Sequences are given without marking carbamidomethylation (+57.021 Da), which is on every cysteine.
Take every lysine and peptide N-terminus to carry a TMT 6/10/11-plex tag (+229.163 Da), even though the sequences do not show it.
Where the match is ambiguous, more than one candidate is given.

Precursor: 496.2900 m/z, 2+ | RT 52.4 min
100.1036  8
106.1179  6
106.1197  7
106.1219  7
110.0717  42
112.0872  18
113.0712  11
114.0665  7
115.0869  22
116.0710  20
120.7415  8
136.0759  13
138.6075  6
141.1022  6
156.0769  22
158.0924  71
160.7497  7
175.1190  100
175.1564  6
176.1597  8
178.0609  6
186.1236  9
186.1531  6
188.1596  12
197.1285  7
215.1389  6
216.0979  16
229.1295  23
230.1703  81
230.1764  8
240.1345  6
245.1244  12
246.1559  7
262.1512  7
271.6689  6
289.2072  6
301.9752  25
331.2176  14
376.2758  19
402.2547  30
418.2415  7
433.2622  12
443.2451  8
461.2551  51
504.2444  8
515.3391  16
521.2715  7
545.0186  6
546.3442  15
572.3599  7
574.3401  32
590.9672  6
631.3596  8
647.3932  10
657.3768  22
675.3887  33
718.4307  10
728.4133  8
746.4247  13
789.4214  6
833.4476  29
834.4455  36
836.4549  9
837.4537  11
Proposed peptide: SGSLTAAR
Assignment confidence: firm, 98%
Modified residues: only the fixed ones
Theoretical neutral mass: 990.5661 Da
Error: -0.7 ppm
Bonds covered: 5 of 7
Precursor neutral mass: 990.565 Da
Specificity: one end was not made by the enzyme
Order taken from the database: S1-S3
Annotation:
- 112.0872: immonium R-NH3
- 158.0924: y1-NH3
- 175.1190: y1
- 229.1295: y2-NH3
- 230.1703: whole tag
- 246.1559: y2
- 289.2072: a1
- 418.2415: y4
- 433.2622: a3
- 443.2451: b3-H2O
- 461.2551: b3
- 546.3442: a4
- 574.3401: b4
- 647.3932: a5
- 657.3768: b5-H2O
- 675.3887: b5
- 718.4307: a6
- 728.4133: b6-H2O
- 746.4247: b6

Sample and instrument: Sample: Drosophila melanogaster. Conditions of this sample: material: whole embryos; time: 3-5 h after egg laying (post-MZT); extract: iPOND streptavidin pull-down of EdU-labelled nascent chromatin; multiplexed conditions: EdU pulse and thymidine chase replicates. Proteolysis was carried out with trypsin. Precursor fragmentation: HCD.